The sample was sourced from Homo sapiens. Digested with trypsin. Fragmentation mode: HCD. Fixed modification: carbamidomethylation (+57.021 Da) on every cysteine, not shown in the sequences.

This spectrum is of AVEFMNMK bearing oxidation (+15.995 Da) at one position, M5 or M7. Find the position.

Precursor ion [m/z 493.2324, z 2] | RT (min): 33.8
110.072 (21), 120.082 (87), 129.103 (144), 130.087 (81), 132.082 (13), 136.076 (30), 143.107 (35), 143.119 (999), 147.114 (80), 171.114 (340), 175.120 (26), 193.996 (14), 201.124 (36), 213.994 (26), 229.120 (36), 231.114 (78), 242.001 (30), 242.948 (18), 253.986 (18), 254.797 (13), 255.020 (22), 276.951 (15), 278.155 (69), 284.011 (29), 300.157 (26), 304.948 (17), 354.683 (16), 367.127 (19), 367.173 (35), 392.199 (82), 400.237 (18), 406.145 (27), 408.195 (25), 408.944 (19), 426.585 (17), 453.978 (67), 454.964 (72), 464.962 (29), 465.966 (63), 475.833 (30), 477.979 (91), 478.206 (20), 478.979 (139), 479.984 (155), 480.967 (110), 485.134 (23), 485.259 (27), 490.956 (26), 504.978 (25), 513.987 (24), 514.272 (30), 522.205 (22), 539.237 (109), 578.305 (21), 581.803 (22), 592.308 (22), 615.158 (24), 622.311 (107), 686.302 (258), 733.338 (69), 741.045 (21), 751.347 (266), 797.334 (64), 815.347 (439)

Site = M5; peptide = AVEFM(+15.99)NMK. The signal assigned to y2 at 278.155 and y3 at 392.199 is compatible with M5 and not with M7.

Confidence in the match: near certain
Identified fragments: imm. F 120.082 | y1-H2O 129.103 | y1-NH3 130.087 | a2 143.119 | y1 147.114 | b2 171.114 | int. VE-CO 201.124 | int. VE 229.120 | y2 278.155 | b3 300.157 | y3 392.199 | y4-NH3 522.205 | y4 539.237 | y5 686.302 | y6-CH4SO 751.347 | y6-H2O 797.334 | y6 815.347